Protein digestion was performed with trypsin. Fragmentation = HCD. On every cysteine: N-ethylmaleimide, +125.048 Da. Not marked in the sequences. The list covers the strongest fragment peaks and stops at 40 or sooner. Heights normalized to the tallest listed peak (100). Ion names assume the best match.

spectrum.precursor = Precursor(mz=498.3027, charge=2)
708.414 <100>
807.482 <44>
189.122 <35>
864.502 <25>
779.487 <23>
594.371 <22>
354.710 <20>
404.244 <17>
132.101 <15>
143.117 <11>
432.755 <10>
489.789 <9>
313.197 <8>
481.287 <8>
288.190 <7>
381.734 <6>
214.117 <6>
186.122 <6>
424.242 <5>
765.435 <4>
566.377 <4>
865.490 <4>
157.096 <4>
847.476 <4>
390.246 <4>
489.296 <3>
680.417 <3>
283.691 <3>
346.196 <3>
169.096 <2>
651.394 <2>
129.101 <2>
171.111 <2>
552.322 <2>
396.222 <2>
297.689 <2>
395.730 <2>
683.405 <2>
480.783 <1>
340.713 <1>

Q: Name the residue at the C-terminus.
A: Leucine or isoleucine (L/I).

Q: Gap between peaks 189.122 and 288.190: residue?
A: Observed 99.068, residue mass 99.068, matched to valine (V).

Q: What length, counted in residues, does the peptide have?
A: The peptide is 10 residues long.

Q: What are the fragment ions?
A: 708.414 b7, 807.482 b8, 189.122 y2, 864.502 b9, 779.487 a8, 594.371 b6, 354.710 b7++, 404.244 b8++, 132.101 y1, 432.755 b9++, 489.789 precursor-NH3++, 313.197 b3, 481.287 b5, 288.190 y3, 214.117 internal-NV, 186.122 internal-NV-CO, 424.242 b9-NH3++, 566.377 a6, 157.096 b2, 847.476 b9-NH3, 489.296 precursor-H2O++, 680.417 a7, 346.196 b7-NH3++, 169.096 internal-PA, 129.101 a2, 171.111 y2-H2O, 396.222 internal-PAIN, 297.689 b6++, 395.730 b8-NH3++, 683.405 y7

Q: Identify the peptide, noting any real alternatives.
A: GVRPAINVGL
Confidence in the match: 99%